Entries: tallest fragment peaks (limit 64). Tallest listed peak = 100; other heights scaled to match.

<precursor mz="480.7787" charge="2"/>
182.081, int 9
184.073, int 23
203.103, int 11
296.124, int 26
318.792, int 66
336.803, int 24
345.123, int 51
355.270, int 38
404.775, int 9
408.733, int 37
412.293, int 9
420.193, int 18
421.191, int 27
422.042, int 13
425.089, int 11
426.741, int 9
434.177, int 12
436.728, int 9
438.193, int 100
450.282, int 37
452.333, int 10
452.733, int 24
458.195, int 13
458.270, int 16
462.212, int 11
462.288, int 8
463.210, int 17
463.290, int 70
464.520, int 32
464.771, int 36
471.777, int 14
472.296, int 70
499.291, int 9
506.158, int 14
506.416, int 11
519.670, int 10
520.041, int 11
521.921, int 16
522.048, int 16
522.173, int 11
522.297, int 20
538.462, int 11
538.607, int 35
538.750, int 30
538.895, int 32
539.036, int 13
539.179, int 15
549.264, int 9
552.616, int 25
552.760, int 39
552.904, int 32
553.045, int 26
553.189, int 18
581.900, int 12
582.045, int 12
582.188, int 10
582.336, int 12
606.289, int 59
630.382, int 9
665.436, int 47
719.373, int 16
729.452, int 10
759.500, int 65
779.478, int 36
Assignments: y1 +Y 182.081 | y2 +N 296.124 | y5 +PGV 549.264 | y6 +G 606.289 | y7 +L 719.373 | b3 +KLL 355.270 | b4 +G 412.293 | b7 +PGV 665.436 | b8 +N 779.478 | prec-H2O(2+) 471.777
Likeliest peptide: KLLGPGVNY
Estimated confidence: almost certain
Other contenders: none
Mods: none
Elemental formula: C45H73N11O12
Calculated mass: 959.5440 Da
Error: -1.2 ppm
Share of listed intensity explained: 17%
Cleavages seen: 5 of 8
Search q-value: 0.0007
Residues the ladder does not order: K1-L2, P5-V7

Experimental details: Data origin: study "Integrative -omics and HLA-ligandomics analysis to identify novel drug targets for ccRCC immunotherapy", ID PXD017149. Material from Homo sapiens was analysed. Sample details: material: non-tumor kidney tissue; clinical group: non-tumor tissue of ccRCC patient. No protease digestion was performed before the peptides were measured. Recorded with CID fragmentation (instrument: LTQ Orbitrap).